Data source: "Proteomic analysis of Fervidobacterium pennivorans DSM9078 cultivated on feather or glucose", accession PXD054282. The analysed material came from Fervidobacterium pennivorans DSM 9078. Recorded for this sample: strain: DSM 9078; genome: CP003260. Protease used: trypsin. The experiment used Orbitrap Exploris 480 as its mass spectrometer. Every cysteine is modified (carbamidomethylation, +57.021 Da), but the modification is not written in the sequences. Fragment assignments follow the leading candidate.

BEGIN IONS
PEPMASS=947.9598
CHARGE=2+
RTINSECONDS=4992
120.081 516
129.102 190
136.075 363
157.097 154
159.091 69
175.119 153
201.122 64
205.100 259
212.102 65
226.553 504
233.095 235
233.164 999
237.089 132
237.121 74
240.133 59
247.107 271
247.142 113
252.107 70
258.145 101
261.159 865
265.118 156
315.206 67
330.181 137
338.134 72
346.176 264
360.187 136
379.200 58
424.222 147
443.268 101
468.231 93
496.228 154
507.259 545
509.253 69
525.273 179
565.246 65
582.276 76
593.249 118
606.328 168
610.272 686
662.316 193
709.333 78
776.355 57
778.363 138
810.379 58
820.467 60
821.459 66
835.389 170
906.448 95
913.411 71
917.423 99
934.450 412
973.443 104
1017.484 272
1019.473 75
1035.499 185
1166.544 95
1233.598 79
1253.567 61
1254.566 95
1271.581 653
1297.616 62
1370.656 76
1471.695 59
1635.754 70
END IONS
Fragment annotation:
237.089 → y2
338.134 → y3
662.316 → y7
776.355 → y8
913.411 → y9
1271.581 → y12
1370.656 → y13
1471.695 → y14
261.159 → b2
424.222 → b3
525.273 → b4
1233.598 → b10
1253.567 → y12-18
1254.566 → y12-17
507.259 → b4-18
606.328 → b5-18
233.164 → a2
129.102 → int. GV-28
157.097 → int. GV
201.122 → int. TV
205.100 → int. TM-28
212.102 → int. PN
233.095 → int. TM
237.121 → int. YT-28
240.133 → int. GVT-18
247.107 → int. YT-18
252.107 → int. HN
258.145 → int. GVT
265.118 → int. YT
496.228 → int. PNFH
610.272 → int. PNFHN
120.081 → imm. F
136.075 → imm. Y
Matches:
1. FIYTVPNFHNPAGVTMS (99%)
PTMs: none; Chemical formula: C88H127N21O24S; Error: -1.7 ppm; Explained intensity: 66%; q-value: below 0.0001; Organism: Fervidobacterium pennivorans; Measured neutral mass: 1893.905 Da